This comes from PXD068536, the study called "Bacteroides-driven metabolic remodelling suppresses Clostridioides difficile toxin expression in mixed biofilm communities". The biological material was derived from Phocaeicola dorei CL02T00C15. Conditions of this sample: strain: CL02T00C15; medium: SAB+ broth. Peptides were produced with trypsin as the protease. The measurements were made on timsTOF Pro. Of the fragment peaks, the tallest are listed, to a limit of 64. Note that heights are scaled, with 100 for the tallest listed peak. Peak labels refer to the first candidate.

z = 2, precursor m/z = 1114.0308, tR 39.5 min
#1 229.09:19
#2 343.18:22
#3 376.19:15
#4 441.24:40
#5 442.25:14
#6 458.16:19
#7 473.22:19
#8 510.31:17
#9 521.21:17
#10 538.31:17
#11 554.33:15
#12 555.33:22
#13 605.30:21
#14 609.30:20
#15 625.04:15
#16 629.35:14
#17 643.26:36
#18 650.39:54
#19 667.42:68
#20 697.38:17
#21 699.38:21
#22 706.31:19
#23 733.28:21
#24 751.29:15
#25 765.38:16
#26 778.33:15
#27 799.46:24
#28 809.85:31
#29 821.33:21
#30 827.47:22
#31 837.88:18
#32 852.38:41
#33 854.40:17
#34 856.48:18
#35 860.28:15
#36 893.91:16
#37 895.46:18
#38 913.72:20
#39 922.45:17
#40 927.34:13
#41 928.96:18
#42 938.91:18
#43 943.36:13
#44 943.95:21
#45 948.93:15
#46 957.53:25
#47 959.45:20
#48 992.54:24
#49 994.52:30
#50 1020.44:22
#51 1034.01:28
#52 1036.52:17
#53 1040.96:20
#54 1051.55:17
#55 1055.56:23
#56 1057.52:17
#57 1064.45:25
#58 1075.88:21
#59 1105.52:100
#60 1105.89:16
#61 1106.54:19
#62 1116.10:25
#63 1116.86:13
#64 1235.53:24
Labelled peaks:
| m/z | ion |
|---|---|
| 609.30 | y5 |
| 852.38 | y7 +EN |
| 1064.45 | y9 +PD |
| 1235.53 | y11 +GN |
| 893.91 | y16^2 |
| 229.09 | b2 +NN |
| 441.24 | b4 +IV |
| 554.33 | b5 +L |
| 667.42 | b6 +L |
| 992.54 | b9 +MGH |
| 1040.96 | b19^2 |
| 706.31 | y6-NH3 |
| 650.39 | b6-NH3 |
| 1105.52 | precursor-NH3^2 |
| 733.28 | int PDENYN |
Interpretation: NNIVLLMGHGNPDENYNANK
Confidence: probable
PTMs: none | Molecular formula: C94H147N29O32S | Precursor error: -0.8 ppm | Explained intensity: 35% | Neutral mass: 2226.047 Da